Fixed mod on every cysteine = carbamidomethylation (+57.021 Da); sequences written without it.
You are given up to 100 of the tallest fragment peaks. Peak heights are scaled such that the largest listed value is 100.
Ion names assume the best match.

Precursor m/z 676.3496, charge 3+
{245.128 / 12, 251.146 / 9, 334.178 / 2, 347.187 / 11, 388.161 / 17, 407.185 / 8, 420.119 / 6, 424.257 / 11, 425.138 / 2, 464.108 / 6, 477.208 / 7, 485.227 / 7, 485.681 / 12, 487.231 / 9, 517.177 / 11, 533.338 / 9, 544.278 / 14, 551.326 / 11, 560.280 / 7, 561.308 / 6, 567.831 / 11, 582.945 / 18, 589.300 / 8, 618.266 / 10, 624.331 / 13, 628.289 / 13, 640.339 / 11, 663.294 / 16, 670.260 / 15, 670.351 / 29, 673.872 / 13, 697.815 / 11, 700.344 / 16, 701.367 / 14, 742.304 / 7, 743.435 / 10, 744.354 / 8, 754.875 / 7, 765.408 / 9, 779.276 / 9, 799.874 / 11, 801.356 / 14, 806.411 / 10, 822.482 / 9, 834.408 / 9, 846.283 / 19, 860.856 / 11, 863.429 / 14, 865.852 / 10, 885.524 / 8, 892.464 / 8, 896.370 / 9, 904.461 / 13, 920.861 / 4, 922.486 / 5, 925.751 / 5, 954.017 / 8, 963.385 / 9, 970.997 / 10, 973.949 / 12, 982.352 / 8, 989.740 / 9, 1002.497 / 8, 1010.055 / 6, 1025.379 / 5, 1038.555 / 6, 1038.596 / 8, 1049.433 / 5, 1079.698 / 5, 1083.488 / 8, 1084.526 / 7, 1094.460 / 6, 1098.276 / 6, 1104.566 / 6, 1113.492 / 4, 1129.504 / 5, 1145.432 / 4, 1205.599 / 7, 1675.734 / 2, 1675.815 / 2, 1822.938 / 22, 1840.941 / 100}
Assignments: {"663.294": "y6+", "1205.599": "y11+", "700.344": "y13++ +HG", "892.464": "y17++", "1840.941": "y18+ +G", "744.354": "y7-H2O+", "487.231": "y9-H2O++", "1822.938": "y18-H2O+", "673.872": "b14-H2O++", "670.351": "prec-H2O+++"}
Putative peptide: SVGTAVLHGTIQTVNEDTGK
Probability correct: 0.90
Not ruled out: none
Modifications: none
Precursor error: -3.0 ppm
Protein's organism: Mus musculus
Observed mass: 2026.027 Da
Stretches of unproven order: S1-V2, T4-L7, H8-G9, T10-V14, N15-K20

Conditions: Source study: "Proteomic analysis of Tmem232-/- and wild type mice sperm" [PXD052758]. Sample: Mus musculus. Conditions of this sample: material: sperm from caudal epididymis; time: 8 weeks old; multiplexed genotypes: Tmem232 knockout and wild type. Cleavage enzyme: trypsin. Measured on timsTOF Pro. Charge deconvolution was applied to those fragments whose charge was readable.